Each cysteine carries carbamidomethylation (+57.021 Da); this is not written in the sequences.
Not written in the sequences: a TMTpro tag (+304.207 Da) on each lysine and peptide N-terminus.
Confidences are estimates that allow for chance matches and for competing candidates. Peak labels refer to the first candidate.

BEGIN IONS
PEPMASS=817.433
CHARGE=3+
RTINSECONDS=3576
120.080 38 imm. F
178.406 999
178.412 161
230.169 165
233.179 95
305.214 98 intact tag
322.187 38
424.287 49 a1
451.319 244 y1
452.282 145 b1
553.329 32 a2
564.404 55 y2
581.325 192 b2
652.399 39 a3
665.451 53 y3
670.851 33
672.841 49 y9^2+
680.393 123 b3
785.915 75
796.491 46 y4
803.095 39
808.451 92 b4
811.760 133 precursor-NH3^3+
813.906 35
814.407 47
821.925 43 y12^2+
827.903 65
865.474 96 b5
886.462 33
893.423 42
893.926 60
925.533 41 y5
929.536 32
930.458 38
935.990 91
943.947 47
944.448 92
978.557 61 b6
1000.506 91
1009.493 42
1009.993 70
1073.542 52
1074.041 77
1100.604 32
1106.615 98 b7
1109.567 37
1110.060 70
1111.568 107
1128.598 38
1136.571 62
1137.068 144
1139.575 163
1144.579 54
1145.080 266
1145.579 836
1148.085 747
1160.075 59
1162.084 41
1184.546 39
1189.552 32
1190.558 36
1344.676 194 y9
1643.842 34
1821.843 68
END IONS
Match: FEVQGLQPNGEEMTLK + a sodium ion in place of a proton (+21.982 Da) (site open) [fairly high, 90%]
Taxon: Homo sapiens
Precursor neutral mass: 2449.277 Da

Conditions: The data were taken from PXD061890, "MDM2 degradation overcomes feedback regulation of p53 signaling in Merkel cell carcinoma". The sample was taken from Homo sapiens. Enzyme used for proteolysis: trypsin. Spectra were acquired by HCD fragmentation; the instrument was Orbitrap Fusion Lumos.